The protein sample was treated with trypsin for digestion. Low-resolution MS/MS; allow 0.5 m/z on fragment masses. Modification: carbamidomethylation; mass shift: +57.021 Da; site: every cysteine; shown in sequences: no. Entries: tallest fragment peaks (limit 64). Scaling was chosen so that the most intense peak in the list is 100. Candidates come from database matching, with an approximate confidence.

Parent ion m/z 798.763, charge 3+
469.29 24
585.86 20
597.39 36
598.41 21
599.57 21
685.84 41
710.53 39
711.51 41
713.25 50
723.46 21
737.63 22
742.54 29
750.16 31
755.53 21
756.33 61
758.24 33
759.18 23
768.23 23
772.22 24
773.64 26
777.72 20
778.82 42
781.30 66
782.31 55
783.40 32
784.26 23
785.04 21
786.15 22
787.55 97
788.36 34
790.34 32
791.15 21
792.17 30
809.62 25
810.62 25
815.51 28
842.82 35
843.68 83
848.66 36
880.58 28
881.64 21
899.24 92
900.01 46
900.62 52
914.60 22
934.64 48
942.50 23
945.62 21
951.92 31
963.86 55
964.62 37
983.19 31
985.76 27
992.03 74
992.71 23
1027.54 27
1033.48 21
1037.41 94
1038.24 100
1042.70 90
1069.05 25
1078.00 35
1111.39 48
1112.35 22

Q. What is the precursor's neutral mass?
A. Evaluating 3 × (m/z − 1.00728) gives 2393.267 Da.

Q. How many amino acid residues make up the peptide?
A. 21 residues long.

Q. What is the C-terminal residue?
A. It is arginine (R).

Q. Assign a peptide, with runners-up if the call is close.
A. DITDKELPAVDVFAAVIQFFR
Confidence: confident, 99%
Other contenders: nothing close

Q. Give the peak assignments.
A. 469.29 = y3+ +FFR | 597.39 = y4+ +Q | 710.53 = y5+ +I | 809.62 = y6+ +V | 880.58 = y7+ +A | 790.34 = y14++ | 1033.48 = y18++ | 815.51 = b7+ | 758.24 = b14++ | 842.82 = b16++ +AV | 963.86 = b18++ +IQ | 1037.41 = b19++ +F

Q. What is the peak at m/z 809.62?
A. The peak at m/z 809.62 is y6+: the last 6 residues (VIQFFR), charge 1+.

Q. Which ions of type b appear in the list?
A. b7, b14, b16, b18 and b19.

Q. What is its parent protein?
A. Heat shock 70 kDa protein 12A (A0A8W8KSN1), residues 221 to 241; it is shared, with other genes numbering 2.

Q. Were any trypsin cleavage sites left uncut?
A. 1 missed, following K5.